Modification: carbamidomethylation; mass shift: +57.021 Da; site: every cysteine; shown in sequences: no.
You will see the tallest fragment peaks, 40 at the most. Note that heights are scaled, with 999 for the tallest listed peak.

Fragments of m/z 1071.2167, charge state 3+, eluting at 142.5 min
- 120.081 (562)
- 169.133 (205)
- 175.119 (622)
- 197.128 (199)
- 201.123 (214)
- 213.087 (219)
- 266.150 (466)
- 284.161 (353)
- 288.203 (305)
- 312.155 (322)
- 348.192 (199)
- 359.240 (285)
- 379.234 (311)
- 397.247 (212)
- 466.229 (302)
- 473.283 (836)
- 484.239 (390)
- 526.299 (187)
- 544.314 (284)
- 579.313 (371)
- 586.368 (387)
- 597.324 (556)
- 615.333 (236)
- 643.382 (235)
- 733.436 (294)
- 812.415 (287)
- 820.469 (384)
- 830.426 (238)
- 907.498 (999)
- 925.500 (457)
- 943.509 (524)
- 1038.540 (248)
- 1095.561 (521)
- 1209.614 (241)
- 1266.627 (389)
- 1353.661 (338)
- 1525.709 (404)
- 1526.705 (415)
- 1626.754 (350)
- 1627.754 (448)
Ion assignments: immonium F 120.081, internal-PV-CO 169.133, y1 175.119, internal-PV 197.128, internal-TV 201.123, b2-H2O 213.087, internal-PVS-H2O 266.150, internal-PVS 284.161, y2 288.203, b3-H2O 312.155, internal-SIF 348.192, y3 359.240, internal-IPVS 397.247, y4 473.283, b5-H2O 484.239, internal-PVSIF 544.314, y5 586.368, b6-H2O 597.324, b6 615.333, internal-PVSIFV 643.382, y6 733.436, b8-H2O 812.415, y7 820.469, b8 830.426, y8 907.498, b9-H2O 925.500, b9 943.509, y9 1038.540, y10 1095.561, y11 1209.614, y12 1266.627, y13 1353.661, y15 1525.709, y15 13C 1526.705, y16 1626.754, y16 13C 1627.754
Likeliest peptide: ETVATLSQIPVSIFVTGDSGNGMSSFINALR
Confidence in the match: 0.99
Modified residues: none
Chemical formula: C140H227N37O47S
Calculated mass: 3210.6231 Da
Precursor error: +1.6 ppm
Matched intensity: 92%
Bond coverage: 18 of 30
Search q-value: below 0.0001
Precursor neutral mass: 3210.628 Da
Residues whose order the peaks leave open: E1-L6, S7-Q8, P10-V15, G17-D18

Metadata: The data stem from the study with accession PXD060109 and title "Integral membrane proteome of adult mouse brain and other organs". In terms of species, the sample is from Mus musculus. Sample details: genotype: wild type; material: kidney; extract: integral membrane fraction (carbonate-extracted); time: adult. Peptides were produced with trypsin as the protease.